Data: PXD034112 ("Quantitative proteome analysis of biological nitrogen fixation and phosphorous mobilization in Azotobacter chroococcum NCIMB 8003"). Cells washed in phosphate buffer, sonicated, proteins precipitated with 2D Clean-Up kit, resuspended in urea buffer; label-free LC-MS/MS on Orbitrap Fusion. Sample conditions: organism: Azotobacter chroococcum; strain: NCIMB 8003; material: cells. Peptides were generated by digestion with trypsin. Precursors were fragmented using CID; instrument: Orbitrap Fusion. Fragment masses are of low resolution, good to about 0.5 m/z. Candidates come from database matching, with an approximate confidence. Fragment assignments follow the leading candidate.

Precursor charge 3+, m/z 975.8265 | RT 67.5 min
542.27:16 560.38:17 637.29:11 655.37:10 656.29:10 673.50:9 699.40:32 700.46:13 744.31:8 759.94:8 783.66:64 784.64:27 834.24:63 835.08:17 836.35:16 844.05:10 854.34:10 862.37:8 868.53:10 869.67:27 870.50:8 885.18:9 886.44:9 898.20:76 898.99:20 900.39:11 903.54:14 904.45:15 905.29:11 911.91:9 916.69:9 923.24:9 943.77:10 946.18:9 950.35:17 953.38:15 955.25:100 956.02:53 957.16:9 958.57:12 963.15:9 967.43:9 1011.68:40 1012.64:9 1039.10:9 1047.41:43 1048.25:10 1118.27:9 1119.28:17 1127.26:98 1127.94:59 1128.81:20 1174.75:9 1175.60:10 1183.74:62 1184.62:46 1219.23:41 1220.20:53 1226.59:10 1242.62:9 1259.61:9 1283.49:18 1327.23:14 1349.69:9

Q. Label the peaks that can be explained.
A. 542.27 is b6-H2O, 560.38 is b6, 637.29 is y18^3, 655.37 is b7-H2O, 673.50 is b7, 699.40 is y6, 700.46 is y6 isotope, 783.66 is y14^2, 834.24 is y15^2, 836.35 is y7, 869.67 is y16^2, 886.44 is b9-H2O, 898.20 is y17^2, 904.45 is b9, 955.25 is y18^2, 963.15 is b20-H2O^2, 1011.68 is y19^2, 1047.41 is y20^2, 1127.26 is y21^2, 1183.74 is y22^2, 1219.23 is y23^2, 1226.59 is y11, 1242.62 is b13-NH3, 1259.61 is b13, 1283.49 is y24^2

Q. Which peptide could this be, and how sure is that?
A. SSVSQAIC(+57.02)ALNGATPIEGDAFHPAENIR [99%]